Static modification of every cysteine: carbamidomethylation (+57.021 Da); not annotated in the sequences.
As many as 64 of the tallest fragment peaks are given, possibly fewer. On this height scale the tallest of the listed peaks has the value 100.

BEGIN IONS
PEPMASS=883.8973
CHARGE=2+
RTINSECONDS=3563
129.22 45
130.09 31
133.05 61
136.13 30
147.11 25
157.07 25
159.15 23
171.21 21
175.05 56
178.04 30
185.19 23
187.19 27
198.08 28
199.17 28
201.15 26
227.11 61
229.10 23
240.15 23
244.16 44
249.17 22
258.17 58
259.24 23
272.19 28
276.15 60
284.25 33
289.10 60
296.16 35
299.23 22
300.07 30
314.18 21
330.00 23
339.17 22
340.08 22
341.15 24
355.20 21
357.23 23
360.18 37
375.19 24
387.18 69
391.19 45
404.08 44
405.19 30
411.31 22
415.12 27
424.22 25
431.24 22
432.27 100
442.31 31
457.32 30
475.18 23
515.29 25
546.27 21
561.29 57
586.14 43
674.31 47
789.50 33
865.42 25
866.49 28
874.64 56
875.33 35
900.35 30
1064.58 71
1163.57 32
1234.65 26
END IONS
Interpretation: EDCQAVFQDLEGVEK (99%)
Mods: only the fixed ones
Molecular formula: C74H115N19O29S
Calculated monoisotopic mass: 1765.7829 Da
Precursor error: -1.6 ppm
Cleavages seen: 10 of 14
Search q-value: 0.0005
Source protein: Oxidative stress-induced growth inhibitor 1 (OSGIN1, Q9UJX0)
Taxon: Homo sapiens
Residues whose order the peaks leave open: E1-Q4, F7-Q8
What each peak is: 147.11 -> y1; 227.11 -> b2-H2O; 276.15 -> y2; 357.23 -> y3-H2O; 375.19 -> y3; 387.18 -> b3-H2O; 415.12 -> y4-NH3; 432.27 -> y4; 515.29 -> b4-H2O; 561.29 -> y5; 586.14 -> b5-H2O; 674.31 -> y6; 789.50 -> y7; 874.64 -> prec-H2O++; 1064.58 -> y9; 1163.57 -> y10; 1234.65 -> y11

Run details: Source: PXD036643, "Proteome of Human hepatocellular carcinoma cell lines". The sample material stems from Homo sapiens. The sample: run type: fraction series; strain: HCCLM3; material: cultured cells; health: hepatocellular carcinoma; medium: DMEM with 10% fetal bovine serum; extract: whole-cell lysate tryptic peptides, high-pH reversed-phase fractionated; fraction: 1. Digestion of the proteins employed trypsin. Fragment spectra were generated by HCD and measured on Q Exactive HF. Fragment masses are of low resolution, good to about 0.5 m/z.